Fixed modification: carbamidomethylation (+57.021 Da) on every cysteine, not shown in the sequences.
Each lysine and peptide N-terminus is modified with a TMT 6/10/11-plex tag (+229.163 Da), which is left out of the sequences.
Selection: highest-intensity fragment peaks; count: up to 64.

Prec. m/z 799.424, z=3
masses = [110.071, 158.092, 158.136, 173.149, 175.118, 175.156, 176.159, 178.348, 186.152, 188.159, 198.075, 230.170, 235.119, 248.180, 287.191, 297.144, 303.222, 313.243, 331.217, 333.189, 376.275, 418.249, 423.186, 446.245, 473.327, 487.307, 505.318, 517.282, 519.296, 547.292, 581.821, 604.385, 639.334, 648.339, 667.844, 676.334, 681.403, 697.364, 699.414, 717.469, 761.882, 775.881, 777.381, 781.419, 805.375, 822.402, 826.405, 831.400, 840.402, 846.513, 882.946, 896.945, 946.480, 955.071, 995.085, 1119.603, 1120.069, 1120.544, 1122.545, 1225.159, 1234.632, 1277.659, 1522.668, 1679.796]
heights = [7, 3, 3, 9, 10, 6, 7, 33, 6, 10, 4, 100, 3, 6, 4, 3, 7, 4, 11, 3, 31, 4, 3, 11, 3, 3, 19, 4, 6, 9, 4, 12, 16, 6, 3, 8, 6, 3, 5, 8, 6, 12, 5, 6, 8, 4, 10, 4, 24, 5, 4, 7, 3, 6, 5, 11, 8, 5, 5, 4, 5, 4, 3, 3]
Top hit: TSEEEKN[Deamidated]GSEELVEK - 99%
Modifications: deamidation on N7 | Monoisotopic mass: 2395.2575 Da | Share of listed intensity explained: 61% | Bonds covered: 13 of 14 | Organism: Homo sapiens | Observed mass: 2395.250 Da
Marked peaks: 376.275 is y1 | 505.318 is y2 | 604.385 is y3 | 717.469 is y4 | 846.513 is y5 | 1119.603 is y8 | 1234.632 is y9 | 331.217 is b1 | 418.249 is b2 | 547.292 is b3 | 676.334 is b4 | 805.375 is b5 | 581.821 is b6 2+ | 1277.659 is b7 | 639.334 is b7 2+ | 667.844 is b8 2+ | 775.881 is b10 2+ | 1679.796 is b11 | 840.402 is b11 2+ | 896.945 is b12 2+ | 946.480 is b13 2+ | 487.307 is y2-H2O | 831.400 is b11-H2O 2+ | 303.222 is a1 | 519.296 is a3 | 648.339 is a4 | 777.381 is a5 | 230.170 is intact tag

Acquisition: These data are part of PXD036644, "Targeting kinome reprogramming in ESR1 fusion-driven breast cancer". Organisms in this study: Homo sapiens and Mus musculus. Sample details: material: patient-derived xenograft tumor; clinical group: ER-positive breast cancer; fraction: 04. Protein digestion was performed with trypsin. Mass spectrometer LTQ Orbitrap, fragmentation HCD.